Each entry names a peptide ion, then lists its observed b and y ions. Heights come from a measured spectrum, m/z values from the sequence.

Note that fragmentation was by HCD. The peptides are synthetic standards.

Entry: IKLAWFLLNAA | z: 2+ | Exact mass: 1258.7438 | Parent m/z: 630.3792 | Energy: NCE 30
#Product m/z	I	assignment
161.092	77	y2
242.186	32	b2
275.135	44	y3
355.270	15	b3
380.231	5	b6²⁺
388.219	17	y4
426.307	25	b4
436.773	15	b7²⁺
493.315	8	b8²⁺
501.303	9	y5
550.337	13	b9²⁺
585.855	16	b10²⁺
612.387	34	b5
648.372	7	y6
759.455	56	b6
834.451	5	y7
872.539	100	b7
985.623	67	b8
1099.666	38	b9
1146.667	3	y10
1170.703	3	b10
END

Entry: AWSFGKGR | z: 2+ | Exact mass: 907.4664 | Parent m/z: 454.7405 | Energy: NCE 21
#Product m/z	I	assignment
175.119	2	y1
209.132	1	y4²⁺
232.140	3	y2
258.124	41	b2
282.666	2	y5²⁺
326.182	34	y6²⁺
345.156	8	b3
360.235	2	y3
417.257	17	y4
419.222	26	y7²⁺
564.325	20	y5
651.357	100	y6
END

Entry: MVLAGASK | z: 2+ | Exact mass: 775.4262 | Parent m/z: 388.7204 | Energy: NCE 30
#Product m/z	I	assignment
147.113	9	y1
231.116	31	b2
234.145	31	y2
273.666	1	y6²⁺
305.182	8	y3
344.200	4	b3
362.203	30	y4
415.237	2	b4
433.241	45	y5
546.325	100	y6
645.393	27	y7
END

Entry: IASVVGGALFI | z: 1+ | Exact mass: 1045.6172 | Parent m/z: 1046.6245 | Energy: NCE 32
#Product m/z	I	assignment
185.128	72	b2
272.160	100	b3
279.170	65	y2
371.229	71	b4
470.297	41	b5
584.340	56	b7
655.377	99	b8
768.461	28	b9
END

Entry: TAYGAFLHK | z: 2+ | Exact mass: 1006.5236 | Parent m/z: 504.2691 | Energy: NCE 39
#Product m/z	I	assignment
147.113	49	y1
173.092	79	b2
284.172	100	y2
397.256	28	y3
418.227	13	y7²⁺
544.324	16	y4
615.361	19	y5
672.383	67	y6
835.446	53	y7
END

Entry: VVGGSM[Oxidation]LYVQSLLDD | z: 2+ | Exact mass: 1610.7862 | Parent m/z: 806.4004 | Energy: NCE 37
#Product m/z	I	assignment
134.045	36	y1
199.144	51	b2
249.072	92	y2
256.166	9	b3
362.156	26	y3
400.219	8	b5
547.254	29	b6
562.272	8	y5
660.339	81	b7
823.402	100	b8
922.470	38	b9
END

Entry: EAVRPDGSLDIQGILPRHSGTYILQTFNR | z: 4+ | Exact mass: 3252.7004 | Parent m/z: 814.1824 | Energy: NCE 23
#Product m/z	I	assignment
175.119	22	y1
389.714	9	y6²⁺
436.230	8	y3
520.754	27	b10²⁺
537.278	32	y4
577.296	14	b11²⁺
641.325	33	b12²⁺
650.338	10	y11²⁺
658.362	9	y17³⁺
665.337	54	y5
669.836	24	b13²⁺
700.371	11	b20³⁺
701.048	15	y18³⁺
726.378	19	b14²⁺
734.054	12	b21³⁺
738.743	12	y19³⁺
777.085	11	y20³⁺
778.421	66	y6
788.408	64	b22³⁺
796.918	14	y13²⁺
826.103	55	b23³⁺
845.445	56	y14²⁺
863.798	23	b24³⁺
891.505	16	y7
901.987	25	y15²⁺
906.484	21	b25³⁺
925.474	17	b9
978.026	12	b18²⁺
987.039	100	y17²⁺
1040.501	59	b10
1051.069	41	y18²⁺
1153.585	14	b11
END

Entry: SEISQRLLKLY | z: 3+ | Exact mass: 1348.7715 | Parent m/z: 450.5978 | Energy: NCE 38
#Product m/z	I	assignment
182.081	72	y1
217.082	100	b2
295.165	64	y2
403.268	3	y6²⁺
423.260	20	y3
467.298	6	y7²⁺
510.814	37	y8²⁺
536.344	6	y4
567.356	16	y9²⁺
805.529	6	y6
933.588	10	y7
1020.620	41	y8
END

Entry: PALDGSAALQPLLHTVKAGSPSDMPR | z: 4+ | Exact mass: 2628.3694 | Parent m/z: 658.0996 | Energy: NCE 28
#Product m/z	I	assignment
169.097	35	b2
175.119	2	y1
272.172	2	y2
282.181	14	b3
351.666	16	y6²⁺
395.182	2	y7²⁺
397.208	21	b4
403.212	15	y3
454.230	3	b5
459.211	1	y9²⁺
461.566	5	y13³⁺
499.261	3	y14³⁺
518.239	1	y4
523.258	5	y10²⁺
541.262	4	b6
569.307	39	y16³⁺
572.793	2	y11²⁺
605.271	4	y5
611.993	2	y17³⁺
612.299	14	b7
623.316	6	y12²⁺
649.688	3	y18³⁺
673.367	4	y19³⁺
683.336	46	b8
691.846	17	y13²⁺
697.046	4	y20³⁺
702.324	12	y6
726.056	2	y21³⁺
743.062	2	b23³⁺
743.407	4	b15²⁺
745.063	8	y22³⁺
748.388	11	y14²⁺
783.406	11	y23³⁺
789.356	2	y7
792.941	1	b16²⁺
796.420	12	b9
804.930	4	y15²⁺
821.100	13	y24³⁺
844.779	4	y25³⁺
846.377	6	y8
853.456	100	y16²⁺
917.486	8	y17²⁺
924.479	7	b10
964.534	1	b20²⁺
974.028	6	y18²⁺
1009.546	4	y19²⁺
1045.065	2	y20²⁺
1045.510	4	y10
1117.092	1	y22²⁺
1134.615	1	b12
1144.578	1	y11
1174.605	1	y23²⁺
1245.626	1	y12
1247.699	1	b13
1382.685	1	y13
END

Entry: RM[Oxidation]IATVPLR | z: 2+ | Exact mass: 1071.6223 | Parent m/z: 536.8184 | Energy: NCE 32
#Product m/z	I	assignment
175.119	100	y1
385.250	10	y7²⁺
385.256	10	y3
484.324	7	y4
585.372	8	y5
589.313	5	b5
656.409	12	y6
688.381	34	b6
769.493	21	y7
898.518	15	b8
916.528	8	y8
END

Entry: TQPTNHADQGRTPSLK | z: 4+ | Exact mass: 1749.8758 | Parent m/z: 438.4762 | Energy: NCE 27
#Product m/z	I	assignment
147.113	5	y1
230.114	15	b2
260.197	1	y2
340.162	1	b6²⁺
379.730	1	y7²⁺
403.883	1	y11³⁺
441.897	3	y12³⁺
443.759	8	y8²⁺
475.580	5	y13³⁺
501.272	2	y9²⁺
507.930	100	y14³⁺
536.791	5	y10²⁺
542.257	1	b5
545.329	1	y5
605.320	6	y11²⁺
662.342	9	y12²⁺
712.866	9	y13²⁺
758.452	1	y7
886.510	1	y8
1001.537	1	y9
1072.575	1	y10
END